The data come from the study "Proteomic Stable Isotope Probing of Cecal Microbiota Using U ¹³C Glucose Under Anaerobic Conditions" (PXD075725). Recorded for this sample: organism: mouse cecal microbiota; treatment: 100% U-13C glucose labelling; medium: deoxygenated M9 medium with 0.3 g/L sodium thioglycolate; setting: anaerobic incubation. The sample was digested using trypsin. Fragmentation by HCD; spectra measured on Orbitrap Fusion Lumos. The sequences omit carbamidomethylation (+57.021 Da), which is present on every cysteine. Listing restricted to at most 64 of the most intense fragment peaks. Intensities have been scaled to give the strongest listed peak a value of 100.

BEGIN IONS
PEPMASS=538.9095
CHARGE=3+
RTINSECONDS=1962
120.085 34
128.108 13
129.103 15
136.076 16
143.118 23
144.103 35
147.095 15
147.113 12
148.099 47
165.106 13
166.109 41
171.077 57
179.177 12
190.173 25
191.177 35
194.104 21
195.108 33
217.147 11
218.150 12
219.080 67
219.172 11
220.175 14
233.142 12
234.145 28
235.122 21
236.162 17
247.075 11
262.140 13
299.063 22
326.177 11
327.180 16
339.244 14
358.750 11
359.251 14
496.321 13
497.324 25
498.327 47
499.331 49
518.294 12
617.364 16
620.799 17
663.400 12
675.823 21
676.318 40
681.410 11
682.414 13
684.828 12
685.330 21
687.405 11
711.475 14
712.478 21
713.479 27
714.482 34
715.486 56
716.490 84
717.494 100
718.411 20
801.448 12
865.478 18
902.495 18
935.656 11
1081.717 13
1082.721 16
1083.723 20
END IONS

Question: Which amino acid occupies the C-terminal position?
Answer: Lysine, K.

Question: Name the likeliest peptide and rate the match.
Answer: DMQDMEFTVENKK (99%)

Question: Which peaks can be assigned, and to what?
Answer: y1-H2O (129.103), y1 (147.113), a2 (219.080), b2 (247.075), y4 (518.294), y5 (617.364), y10(2+) (620.799), y11-H2O(2+) (675.823), y11-NH3(2+) (676.318), y11(2+) (684.828), y6 (718.411), y7 (865.478)